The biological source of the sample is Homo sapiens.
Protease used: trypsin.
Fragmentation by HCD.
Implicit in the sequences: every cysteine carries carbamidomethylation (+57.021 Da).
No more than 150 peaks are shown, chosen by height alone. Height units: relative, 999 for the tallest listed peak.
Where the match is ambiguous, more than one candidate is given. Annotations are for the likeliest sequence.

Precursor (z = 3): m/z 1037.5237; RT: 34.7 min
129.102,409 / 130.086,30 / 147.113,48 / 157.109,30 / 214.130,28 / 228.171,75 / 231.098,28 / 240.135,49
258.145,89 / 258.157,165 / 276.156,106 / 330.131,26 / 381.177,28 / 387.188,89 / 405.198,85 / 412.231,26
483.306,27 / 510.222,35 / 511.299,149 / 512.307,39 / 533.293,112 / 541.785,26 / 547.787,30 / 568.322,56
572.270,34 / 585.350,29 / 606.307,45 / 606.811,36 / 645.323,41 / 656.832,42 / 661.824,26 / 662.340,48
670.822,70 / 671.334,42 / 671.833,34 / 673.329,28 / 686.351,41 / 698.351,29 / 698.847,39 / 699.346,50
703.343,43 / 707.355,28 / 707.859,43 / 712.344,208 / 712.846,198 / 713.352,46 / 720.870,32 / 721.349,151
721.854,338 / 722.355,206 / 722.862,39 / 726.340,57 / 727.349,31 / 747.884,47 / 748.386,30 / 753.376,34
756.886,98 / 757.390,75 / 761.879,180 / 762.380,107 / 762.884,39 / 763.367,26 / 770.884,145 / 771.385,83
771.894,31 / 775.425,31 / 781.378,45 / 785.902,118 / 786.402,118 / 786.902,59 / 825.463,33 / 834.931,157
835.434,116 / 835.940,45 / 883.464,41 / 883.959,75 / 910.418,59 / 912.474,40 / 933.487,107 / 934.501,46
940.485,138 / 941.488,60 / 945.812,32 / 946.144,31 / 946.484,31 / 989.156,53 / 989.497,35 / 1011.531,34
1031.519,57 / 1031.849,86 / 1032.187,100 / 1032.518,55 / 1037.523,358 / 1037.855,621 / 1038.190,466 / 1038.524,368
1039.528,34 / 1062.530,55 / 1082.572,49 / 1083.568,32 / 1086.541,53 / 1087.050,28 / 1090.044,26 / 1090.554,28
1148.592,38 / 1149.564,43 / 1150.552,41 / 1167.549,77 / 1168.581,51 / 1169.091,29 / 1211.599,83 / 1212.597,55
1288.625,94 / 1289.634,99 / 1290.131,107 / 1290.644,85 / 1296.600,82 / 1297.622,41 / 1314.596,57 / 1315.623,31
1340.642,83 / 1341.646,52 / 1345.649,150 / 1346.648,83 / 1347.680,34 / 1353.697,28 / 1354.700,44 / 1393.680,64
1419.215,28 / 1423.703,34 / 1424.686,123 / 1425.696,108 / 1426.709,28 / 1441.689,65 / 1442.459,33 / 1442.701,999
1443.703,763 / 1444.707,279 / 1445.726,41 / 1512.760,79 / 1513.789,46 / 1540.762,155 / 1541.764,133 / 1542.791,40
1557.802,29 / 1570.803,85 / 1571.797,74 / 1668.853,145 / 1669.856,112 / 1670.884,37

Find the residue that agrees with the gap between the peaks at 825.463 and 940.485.
That is a gap of 115.022, so it matches aspartate (D) (residue mass 115.027).

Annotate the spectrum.
y1 (147.113), y2 (276.156), y3 (405.198), y4 (533.293), y5 (662.340), y6 (775.425), y8 (933.487), y9 (1062.530), y11 (1288.625), y12 (1345.649), y12++ (673.329), y13 (1442.701), y13++ (721.854), y14 (1570.803), y14++ (785.902), b2 (258.157), b4 (412.231), b5 (511.299), b6 (568.322), b8 (825.463), b9 (940.485), b10 (1011.531), b11 (1082.572), b11++ (541.785), b12 (1211.599), b12++ (606.307), b13 (1340.642), b13++ (670.822), b14 (1441.689), b14++ (721.349), b15 (1540.762), b15++ (770.884), b16 (1668.853), b16++ (834.931), b17++ (883.464), b23++ (1168.581), b25++ (1289.634), b26++ (1353.697), y1-H2O (129.102), y1-NH3 (130.086), y2-H2O (258.145), y3-H2O (387.188), b13-H2O++ (661.824), b14-H2O (1423.703), b14-NH3 (1424.686), b14-H2O++ (712.344), b15-H2O++ (761.879), a5 (483.306), a15 (1512.760), parent-H2O+++ (1031.519), parent+++ (1037.523), internal VK (228.171), internal ET (231.098), internal AEE (330.131), internal PGPE (381.177), internal PGPEE (510.222), b5 13C (512.307), b12++ 13C (606.811), b14-H2O++ 13C (712.846), b14-H2O++ 13C2 (713.352), y13++ 13C (722.355), y13++ 13C2 (722.862), b15-H2O++ 13C (762.380), b15-H2O++ 13C2 (762.884), b15++ 13C (771.385), y14++ 13C (786.402), y14++ 13C2 (786.902), b16++ 13C (835.434), b16++ 13C2 (835.940), b17++ 13C (883.959), b9 13C (941.488), parent-H2O+++ 13C (1031.849), parent-H2O+++ 13C2 (1032.187), parent-H2O+++ 13C3 (1032.518), parent+++ 13C (1037.855), parent+++ 13C2 (1038.190), parent+++ 13C3 (1038.524), b11 13C (1083.568), b23++ 13C (1169.091), b12 13C (1212.597), b25++ 13C (1290.131), b25++ 13C2 (1290.644), b13 13C (1341.646), y12 13C (1346.648), b14-NH3 13C (1425.696), b14-NH3 13C2 (1426.709), y13 13C (1443.703), y13 13C2 (1444.707), b15 13C (1541.764), y14 13C (1571.797), b16 13C (1669.856)

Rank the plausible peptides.
RTPGVGKEDAAEETVKPGPEEGTLEKEEK - secure, 99%